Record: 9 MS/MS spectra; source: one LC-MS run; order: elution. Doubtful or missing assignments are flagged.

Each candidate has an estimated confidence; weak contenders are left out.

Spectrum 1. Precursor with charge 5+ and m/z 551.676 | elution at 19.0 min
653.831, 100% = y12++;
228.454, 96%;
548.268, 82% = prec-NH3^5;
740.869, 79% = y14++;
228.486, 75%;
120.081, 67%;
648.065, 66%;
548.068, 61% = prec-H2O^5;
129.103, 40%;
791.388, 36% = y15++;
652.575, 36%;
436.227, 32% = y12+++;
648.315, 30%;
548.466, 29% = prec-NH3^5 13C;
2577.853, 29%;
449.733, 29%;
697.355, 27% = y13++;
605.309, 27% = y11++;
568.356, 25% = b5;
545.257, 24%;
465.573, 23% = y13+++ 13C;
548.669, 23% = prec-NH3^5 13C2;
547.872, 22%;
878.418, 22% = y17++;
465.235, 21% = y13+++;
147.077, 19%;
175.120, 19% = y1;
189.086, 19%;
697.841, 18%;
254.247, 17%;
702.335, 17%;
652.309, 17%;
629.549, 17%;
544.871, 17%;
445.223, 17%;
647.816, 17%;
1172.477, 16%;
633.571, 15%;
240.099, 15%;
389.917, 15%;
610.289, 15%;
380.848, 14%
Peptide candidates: {"ALRVQQSSESSTSSPSQHEATPGARR": "90%"}
Modifications: none | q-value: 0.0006 | Protein: Zinc finger CCCH domain-containing protein 11A (ZC3H11A, O75152) | Protein positions: 482-507 | Stretches of unproven order: A1-Q5, Q6-E9, S16-R25

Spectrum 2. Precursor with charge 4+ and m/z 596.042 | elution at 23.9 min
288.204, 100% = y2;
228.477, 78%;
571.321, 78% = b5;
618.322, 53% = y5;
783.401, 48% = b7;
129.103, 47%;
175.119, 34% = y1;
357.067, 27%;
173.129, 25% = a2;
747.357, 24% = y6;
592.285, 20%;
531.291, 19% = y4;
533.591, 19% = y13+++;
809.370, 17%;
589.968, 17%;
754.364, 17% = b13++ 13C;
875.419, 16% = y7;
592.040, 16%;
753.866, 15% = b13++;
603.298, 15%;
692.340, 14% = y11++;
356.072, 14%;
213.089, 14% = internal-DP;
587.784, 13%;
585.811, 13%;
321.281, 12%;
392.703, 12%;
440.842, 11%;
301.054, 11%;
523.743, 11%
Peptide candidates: {"TVRVDPDSQNHEKQESQDLR": "90%"}
Modifications: none | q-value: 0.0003 | Protein: Isoform 4 of Nucleolar and spindle-associated protein 1 (NUSAP1, Q9BXS6-4) | Protein positions: 94-113 | Stretches of unproven order: T1-D5, P6-D7, S8-Q9, N10-K13, Q17-D18

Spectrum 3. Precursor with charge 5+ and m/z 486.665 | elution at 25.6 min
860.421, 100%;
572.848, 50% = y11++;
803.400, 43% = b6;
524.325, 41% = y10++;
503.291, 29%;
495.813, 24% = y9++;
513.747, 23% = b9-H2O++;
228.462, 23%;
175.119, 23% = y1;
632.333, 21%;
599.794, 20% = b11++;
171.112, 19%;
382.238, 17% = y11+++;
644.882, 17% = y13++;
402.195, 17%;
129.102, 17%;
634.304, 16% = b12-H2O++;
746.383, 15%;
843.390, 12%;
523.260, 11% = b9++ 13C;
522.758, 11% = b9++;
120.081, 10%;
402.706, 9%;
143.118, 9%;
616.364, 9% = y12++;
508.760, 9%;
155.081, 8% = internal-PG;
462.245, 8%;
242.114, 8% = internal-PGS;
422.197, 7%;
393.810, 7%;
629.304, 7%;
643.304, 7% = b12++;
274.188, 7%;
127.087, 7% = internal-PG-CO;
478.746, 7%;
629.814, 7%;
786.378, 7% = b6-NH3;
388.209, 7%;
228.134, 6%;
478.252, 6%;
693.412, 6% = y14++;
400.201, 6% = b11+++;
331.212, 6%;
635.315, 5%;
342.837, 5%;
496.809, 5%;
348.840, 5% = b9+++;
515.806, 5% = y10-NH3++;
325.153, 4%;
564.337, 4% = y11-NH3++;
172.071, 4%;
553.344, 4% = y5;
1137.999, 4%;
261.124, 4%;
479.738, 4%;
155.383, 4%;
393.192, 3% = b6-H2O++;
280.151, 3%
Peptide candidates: {"RHRDTHPGSPGSPGPALRPLPAR": "90%"}
Modifications: none | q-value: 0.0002 | Protein: Zinc finger protein 444 (ZNF444, Q8N0Y2) | Protein positions: 224-246 | Stretches of unproven order: R1-H6, P7-S9, P15-R18, P19-A22

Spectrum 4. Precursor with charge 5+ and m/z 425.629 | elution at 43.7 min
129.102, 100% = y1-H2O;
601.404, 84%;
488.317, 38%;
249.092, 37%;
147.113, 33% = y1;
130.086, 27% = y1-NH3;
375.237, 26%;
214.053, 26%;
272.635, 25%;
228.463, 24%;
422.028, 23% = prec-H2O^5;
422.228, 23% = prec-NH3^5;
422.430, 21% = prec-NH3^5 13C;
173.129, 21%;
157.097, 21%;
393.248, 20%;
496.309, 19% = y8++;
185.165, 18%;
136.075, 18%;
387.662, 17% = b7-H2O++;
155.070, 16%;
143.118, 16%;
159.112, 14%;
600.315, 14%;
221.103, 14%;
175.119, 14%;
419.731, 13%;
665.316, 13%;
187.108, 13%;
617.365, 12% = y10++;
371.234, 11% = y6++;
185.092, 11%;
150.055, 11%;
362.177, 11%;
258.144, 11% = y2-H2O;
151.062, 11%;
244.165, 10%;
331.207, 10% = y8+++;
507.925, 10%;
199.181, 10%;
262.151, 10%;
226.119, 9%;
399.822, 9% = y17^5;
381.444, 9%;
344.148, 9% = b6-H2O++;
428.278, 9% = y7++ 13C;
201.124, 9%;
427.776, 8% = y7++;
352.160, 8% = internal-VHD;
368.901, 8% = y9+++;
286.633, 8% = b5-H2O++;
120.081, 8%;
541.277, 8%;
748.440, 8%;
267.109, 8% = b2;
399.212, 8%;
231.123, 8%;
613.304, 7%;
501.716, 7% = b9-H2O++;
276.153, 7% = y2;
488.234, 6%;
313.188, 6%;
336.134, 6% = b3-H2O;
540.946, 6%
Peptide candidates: {"EHSVHDSVELHLRVPLEK": "90%"}
Modifications: none | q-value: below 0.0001 | Protein: Sentrin-specific protease 1 (SENP1, Q9P0U3) | Protein positions: 379-396 | Stretches of unproven order: S3-V8, R13-L16

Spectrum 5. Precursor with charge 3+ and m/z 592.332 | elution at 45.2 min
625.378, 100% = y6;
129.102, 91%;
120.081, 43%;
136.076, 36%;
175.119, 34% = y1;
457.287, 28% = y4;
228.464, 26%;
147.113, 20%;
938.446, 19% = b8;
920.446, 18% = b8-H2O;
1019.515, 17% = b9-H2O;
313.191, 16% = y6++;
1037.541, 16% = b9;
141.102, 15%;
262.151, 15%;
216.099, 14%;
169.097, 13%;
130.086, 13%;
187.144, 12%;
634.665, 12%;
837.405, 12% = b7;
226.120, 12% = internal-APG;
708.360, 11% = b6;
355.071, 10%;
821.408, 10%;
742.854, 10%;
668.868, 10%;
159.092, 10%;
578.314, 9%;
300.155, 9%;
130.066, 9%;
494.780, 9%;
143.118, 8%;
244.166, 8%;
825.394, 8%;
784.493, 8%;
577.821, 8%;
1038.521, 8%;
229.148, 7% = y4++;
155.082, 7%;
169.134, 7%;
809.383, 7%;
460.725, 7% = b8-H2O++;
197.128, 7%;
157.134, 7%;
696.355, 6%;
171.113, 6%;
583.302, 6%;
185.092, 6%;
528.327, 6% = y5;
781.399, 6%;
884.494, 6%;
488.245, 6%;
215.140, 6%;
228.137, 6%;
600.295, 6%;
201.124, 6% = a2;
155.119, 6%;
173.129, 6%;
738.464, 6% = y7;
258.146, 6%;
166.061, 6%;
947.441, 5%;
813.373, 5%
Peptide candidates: {"LDQTHLETVIPAPGKR": "99%"}
Modifications: none | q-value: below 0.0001 | Protein: DNA/RNA-binding protein KIN17 (KIN, O60870) | Protein positions: 327-342 | Stretches of unproven order: L1-L6, P13-K15

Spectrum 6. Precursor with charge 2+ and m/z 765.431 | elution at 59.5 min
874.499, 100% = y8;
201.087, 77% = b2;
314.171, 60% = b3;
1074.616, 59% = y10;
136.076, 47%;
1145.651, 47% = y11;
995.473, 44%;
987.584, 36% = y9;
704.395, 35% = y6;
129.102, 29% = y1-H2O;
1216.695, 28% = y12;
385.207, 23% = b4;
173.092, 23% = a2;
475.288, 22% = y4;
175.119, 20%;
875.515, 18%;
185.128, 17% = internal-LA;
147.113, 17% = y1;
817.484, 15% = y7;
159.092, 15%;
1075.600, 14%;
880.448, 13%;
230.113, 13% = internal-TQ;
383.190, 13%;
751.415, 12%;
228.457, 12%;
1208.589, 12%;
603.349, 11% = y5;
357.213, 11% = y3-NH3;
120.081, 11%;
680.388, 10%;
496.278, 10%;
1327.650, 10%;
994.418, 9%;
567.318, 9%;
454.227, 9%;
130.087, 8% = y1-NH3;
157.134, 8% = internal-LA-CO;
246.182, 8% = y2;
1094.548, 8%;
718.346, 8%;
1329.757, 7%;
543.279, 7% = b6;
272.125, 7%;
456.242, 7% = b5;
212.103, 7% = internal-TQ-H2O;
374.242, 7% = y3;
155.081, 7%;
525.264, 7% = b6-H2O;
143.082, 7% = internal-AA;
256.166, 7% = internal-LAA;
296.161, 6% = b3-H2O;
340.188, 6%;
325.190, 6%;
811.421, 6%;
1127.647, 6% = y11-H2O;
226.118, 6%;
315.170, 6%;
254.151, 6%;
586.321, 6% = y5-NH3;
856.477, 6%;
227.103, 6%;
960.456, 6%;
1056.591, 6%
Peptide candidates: {"AELAASLGLTQTQVK": "99%"}
Modifications: none | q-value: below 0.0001 | Stretches of unproven order: A1-E2

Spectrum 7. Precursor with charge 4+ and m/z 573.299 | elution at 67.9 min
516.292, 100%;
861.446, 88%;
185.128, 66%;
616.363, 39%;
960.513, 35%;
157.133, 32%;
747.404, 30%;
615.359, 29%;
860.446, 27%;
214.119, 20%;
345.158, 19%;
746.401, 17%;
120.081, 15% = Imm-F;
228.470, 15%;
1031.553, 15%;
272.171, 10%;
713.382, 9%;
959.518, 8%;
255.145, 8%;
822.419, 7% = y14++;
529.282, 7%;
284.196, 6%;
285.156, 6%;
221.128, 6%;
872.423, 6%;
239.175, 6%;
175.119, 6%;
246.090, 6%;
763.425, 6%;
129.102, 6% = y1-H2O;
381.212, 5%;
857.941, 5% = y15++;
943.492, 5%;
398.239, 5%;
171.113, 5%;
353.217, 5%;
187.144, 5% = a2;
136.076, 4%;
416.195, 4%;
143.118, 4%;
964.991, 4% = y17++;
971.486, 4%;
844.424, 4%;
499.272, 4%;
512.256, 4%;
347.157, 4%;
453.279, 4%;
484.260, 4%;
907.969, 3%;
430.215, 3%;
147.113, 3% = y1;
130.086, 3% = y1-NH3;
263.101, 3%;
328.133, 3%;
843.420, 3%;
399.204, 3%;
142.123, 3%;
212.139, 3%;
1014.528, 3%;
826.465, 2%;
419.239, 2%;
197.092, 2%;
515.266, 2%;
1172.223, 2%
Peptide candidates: {"ITFDVAPSRLDFTVEHDSLK": "60%"}

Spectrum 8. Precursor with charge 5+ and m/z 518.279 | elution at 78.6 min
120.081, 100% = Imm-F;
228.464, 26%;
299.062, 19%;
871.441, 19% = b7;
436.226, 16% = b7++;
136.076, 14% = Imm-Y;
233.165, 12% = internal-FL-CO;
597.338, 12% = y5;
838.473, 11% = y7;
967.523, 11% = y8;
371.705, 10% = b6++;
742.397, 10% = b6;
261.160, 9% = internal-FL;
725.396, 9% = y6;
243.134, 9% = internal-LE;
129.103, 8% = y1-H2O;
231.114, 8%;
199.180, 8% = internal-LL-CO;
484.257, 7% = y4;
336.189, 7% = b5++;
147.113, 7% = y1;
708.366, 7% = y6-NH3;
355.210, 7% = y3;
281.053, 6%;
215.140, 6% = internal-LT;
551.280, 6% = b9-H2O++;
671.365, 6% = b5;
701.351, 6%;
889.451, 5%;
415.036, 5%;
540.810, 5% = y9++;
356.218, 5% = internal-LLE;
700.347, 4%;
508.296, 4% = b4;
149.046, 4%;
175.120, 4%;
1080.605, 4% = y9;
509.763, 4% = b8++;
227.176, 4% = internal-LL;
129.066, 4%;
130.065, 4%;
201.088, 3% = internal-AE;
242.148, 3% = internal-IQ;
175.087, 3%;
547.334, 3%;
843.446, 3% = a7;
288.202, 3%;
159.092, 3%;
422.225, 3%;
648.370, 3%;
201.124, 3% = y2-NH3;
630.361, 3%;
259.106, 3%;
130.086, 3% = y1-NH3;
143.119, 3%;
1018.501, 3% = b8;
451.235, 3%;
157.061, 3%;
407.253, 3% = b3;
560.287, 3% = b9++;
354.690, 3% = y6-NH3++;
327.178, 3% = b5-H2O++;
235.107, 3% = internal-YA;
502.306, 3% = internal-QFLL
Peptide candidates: {"RHLTYAEFTQFLLEIQLEHAK": "99%"}
Modifications: none | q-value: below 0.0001 | Protein: Electrogenic aspartate/glutamate antiporter SLC25A13, mitochondrial (SLC25A13, Q9UJS0) | Protein positions: 144-164 | Stretches of unproven order: R1-L3, Q10-L12, H19-A20

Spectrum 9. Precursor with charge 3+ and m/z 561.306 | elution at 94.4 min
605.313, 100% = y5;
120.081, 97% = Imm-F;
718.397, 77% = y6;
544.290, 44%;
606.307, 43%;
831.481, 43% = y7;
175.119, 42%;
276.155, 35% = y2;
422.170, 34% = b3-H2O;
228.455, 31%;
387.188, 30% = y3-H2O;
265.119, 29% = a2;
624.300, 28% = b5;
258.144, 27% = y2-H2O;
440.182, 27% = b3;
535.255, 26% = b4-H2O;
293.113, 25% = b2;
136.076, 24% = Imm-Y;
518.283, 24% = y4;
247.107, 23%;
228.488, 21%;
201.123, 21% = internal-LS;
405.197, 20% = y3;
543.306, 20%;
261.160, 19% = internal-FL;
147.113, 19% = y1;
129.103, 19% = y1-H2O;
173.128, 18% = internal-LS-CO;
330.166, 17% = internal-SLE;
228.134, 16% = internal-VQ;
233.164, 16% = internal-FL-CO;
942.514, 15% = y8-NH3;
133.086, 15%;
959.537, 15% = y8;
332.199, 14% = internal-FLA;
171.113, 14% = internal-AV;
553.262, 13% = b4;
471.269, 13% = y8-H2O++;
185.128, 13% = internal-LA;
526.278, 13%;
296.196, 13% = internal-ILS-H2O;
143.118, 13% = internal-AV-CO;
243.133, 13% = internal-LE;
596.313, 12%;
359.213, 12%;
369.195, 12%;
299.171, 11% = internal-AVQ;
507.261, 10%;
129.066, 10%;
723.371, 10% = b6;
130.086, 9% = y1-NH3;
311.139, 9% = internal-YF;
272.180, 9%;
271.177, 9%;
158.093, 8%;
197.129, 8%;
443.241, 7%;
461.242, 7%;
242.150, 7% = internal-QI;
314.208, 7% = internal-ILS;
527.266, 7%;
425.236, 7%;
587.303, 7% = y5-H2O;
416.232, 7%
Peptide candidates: {"EYFLAVQILSLEEK": "99%"}
Modifications: none | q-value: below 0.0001 | Protein: PWWP domain-containing DNA repair factor 3A (PWWP3A, Q2TAK8) | Protein positions: 35-48 | Stretches of unproven order: E1-Y2

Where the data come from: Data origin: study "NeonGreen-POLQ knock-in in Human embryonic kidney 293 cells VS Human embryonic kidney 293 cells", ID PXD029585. This sample is of Homo sapiens origin. The proteins had been digested by trypsin. Instrument = Orbitrap Exploris 480; fragmentation = HCD.